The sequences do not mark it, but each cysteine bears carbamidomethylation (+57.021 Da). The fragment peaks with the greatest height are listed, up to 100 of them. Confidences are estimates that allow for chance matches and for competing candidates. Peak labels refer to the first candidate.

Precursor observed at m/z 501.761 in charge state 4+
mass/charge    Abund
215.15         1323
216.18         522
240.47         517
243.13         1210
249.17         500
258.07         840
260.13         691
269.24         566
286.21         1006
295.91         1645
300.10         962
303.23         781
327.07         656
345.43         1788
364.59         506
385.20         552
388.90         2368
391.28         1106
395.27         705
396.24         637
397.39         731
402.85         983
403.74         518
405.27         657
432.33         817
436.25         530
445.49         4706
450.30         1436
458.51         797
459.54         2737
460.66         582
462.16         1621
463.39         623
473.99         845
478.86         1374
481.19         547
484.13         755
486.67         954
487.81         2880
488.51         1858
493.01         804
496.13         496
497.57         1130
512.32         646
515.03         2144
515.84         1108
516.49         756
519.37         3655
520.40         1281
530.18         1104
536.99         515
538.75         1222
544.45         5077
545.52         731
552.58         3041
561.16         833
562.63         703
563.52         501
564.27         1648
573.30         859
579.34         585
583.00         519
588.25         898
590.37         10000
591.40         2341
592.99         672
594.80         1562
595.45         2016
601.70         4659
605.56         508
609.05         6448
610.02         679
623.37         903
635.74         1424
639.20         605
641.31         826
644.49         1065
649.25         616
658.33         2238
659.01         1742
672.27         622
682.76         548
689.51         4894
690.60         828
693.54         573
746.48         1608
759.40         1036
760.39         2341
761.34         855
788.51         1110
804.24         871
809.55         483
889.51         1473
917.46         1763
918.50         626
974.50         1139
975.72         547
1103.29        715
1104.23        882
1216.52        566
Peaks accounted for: 303.23 = y2 | 432.33 = y3 | 519.37 = y4 | 590.37 = y5 | 295.91 = y5++ | 689.51 = y6 | 345.43 = y6++ | 788.51 = y7 | 974.50 = y9 | 487.81 = y9++ | 269.24 = b2 | 397.39 = b3 | 512.32 = b4 | 641.31 = b5 | 402.85 = b6++ | 1216.52 = b10 | 609.05 = b10++ | 658.33 = b11++ | 286.21 = y2-NH3 | 573.30 = y5-NH3 | 459.54 = y8++ or b7++ | 544.45 = y10++ or b9++ | 623.37 = y16+++ or b5-H2O | 804.24 = b6 or y14++ | 917.46 = b7 or y8 | 497.57 = p-H2O++++ | 520.40 = y4 isotope | 591.40 = y5 isotope | 690.60 = y6 isotope
ID: HMKDEYLIGEVVASERK
Conf.: almost certain
Mods: none; Theoretical neutral mass: 2003.0146 Da; Explained intensity: 44%; Source protein: Cytochrome b5 (cytb-5.1, Q93315); Species: Caenorhabditis elegans; Measured neutral mass: 2003.015 Da

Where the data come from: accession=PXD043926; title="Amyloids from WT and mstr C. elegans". The sample was obtained from Caenorhabditis elegans. Proteins were subjected to digestion with trypsin. The instrument was Orbitrap Fusion Lumos, and the fragmentation method was HCD. The fragment scans are low resolution (about ±0.5 m/z).